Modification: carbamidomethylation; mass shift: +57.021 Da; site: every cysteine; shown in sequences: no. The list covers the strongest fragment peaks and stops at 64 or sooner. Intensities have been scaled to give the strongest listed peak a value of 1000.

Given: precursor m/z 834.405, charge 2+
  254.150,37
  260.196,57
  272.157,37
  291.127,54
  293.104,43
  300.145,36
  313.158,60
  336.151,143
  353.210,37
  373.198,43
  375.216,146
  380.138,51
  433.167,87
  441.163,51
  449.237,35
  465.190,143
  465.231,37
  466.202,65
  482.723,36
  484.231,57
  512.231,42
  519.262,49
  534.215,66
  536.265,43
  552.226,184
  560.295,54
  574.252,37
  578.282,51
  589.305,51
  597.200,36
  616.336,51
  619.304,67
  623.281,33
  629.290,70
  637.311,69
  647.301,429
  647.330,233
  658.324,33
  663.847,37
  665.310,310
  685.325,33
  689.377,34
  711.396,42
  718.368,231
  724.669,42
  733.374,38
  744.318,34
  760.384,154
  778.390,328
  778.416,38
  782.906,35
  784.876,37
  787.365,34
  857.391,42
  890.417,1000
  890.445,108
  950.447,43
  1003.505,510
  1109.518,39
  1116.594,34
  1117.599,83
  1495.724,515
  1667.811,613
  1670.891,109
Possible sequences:
1. TAYESLLGDASNADIK | 0.50
2. TSFESLLGDASNADIK | 0.45
Observed mass: 1666.795 Da
Peak identities, assuming the first:
y2+: 260.20
y3+: 375.22
y5+: 560.30
y6+: 647.33
y7+: 718.37
y9+: 890.42
y10+: 1003.51
y11+: 1116.59
y14+: 1495.72
b3+: 336.15
b4+: 465.19
b5+: 552.23
b6+: 665.31
b7+: 778.39
b9+: 950.45
y13-NH3++: 658.32
b5-H2O+: 534.22
b6-H2O+: 647.30
b7-H2O+: 760.38
a6+: 637.31
prec+: 1667.81

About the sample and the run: Proteolytic enzyme: trypsin.